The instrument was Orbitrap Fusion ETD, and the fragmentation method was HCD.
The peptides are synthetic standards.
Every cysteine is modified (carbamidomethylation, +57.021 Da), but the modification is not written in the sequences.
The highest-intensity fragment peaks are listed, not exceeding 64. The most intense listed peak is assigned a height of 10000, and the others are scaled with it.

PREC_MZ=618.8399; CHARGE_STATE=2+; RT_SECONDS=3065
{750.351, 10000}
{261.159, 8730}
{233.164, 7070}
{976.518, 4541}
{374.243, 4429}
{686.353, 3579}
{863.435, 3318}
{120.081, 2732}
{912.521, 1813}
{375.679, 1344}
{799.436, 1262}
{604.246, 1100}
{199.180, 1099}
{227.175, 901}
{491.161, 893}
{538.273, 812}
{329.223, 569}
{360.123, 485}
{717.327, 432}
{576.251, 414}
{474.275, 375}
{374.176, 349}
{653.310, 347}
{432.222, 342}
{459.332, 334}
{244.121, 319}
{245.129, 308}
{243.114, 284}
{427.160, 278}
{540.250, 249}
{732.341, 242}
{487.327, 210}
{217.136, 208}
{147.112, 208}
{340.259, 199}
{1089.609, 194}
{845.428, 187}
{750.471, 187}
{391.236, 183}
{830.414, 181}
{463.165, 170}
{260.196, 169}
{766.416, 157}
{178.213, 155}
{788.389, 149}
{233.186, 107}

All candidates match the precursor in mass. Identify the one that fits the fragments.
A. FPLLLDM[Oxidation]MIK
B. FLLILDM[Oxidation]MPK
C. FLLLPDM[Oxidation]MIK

Choice C (FLLLPDM[Oxidation]MIK).

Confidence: fairly high, 85%
Alternative assignments: FLLLPDMM[Oxidation]IK - very low, 15%
Fragment annotation (first sequence): 750.35 [y6], 261.16 [b2], 233.16 [a2], 976.52 [y8], 374.24 [b3], 686.35 [y6-64], 863.44 [y7], 120.08 [Imm-F], 912.52 [y8-64], 375.68 [y6(2+)], 799.44 [y7-64], 604.25 [PDM[Oxidation]MI internal], 199.18 [LL-28 internal], 227.18 [LL internal], 491.16 [PDM[Oxidation]M internal], 538.27 [y4], 360.12 [PDM[Oxidation] internal], 474.28 [y4-64], 432.22 [y7(2+)], 459.33 [a4], 245.13 [MI internal], 732.34 [y6-18], 487.33 [b4], 217.14 [MI-28 internal], 147.11 [y1], 340.26 [LLL internal], 1089.61 [y9], 845.43 [y7-18], 391.24 [y3], 260.20 [y2]